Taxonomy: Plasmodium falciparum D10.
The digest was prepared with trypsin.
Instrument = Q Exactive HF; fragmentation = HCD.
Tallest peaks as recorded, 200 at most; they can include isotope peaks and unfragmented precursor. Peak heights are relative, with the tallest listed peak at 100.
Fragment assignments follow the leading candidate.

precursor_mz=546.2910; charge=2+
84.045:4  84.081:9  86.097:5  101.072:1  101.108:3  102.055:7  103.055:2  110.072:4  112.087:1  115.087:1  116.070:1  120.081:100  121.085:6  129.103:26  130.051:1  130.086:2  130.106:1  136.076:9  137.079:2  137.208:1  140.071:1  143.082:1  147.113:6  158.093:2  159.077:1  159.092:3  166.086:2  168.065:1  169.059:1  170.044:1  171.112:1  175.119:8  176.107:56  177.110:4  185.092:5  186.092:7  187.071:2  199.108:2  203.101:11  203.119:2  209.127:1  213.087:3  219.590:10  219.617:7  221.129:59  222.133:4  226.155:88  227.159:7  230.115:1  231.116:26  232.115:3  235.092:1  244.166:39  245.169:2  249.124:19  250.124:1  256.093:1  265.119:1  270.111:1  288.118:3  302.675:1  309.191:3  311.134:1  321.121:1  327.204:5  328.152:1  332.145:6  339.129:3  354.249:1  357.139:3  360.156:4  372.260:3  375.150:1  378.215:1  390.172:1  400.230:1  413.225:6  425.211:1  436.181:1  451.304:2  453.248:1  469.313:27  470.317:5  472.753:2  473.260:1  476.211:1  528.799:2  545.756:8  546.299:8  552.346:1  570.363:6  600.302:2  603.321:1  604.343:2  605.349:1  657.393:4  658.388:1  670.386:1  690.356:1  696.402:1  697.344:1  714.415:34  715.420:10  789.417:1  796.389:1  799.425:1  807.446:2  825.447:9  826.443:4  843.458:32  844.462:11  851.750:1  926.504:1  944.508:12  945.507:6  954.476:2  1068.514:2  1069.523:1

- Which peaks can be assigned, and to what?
  y1 +K at 147.113, y2 +P at 244.166, y3 +K at 372.260, y4 +P at 469.313, y5 +T at 570.363, y6 +S at 657.393, y7 +G at 714.415, y8 +E at 843.458, y9 +T at 944.508, y9²⁺ at 472.753, b2 +FT at 249.124, y1-H2O at 129.103, y1-NH3 at 130.086, y2-H2O at 226.155, y3-H2O at 354.249, y4-H2O at 451.304, y5-H2O at 552.346, y7-H2O at 696.402, y8-H2O at 825.447, y8-H2O²⁺ at 413.225, b2-H2O at 231.116, b3-H2O at 360.156, a2 at 221.129, EG-CO internal at 159.077, EG-H2O internal at 169.059, TP-CO internal at 171.112, EG internal at 187.071, TP internal at 199.108, TEG-H2O internal at 270.111, TEG internal at 288.118, TPK-H2O internal at 309.191, TPK internal at 327.204, TEGS internal at 375.150, imm. E-H2O at 84.045, imm. K-NH3 at 84.081, imm. K at 101.108, imm. E at 102.055, imm. F at 120.081, imm. F+i at 121.085, y1-H2O+i at 130.106, a2+i at 222.133, y2-H2O+i at 227.159, y2+i at 245.169, y4+i at 470.317, y7+i at 715.420, y8-H2O+i at 826.443, y8+i at 844.462, y9+i at 945.507

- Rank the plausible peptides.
  - FTEGSTPKPK	high

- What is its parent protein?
  Ribosomal protein L37 (PF3D7_0706400, C0H4L5), residues 81 to 90.

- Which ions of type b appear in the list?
  b2.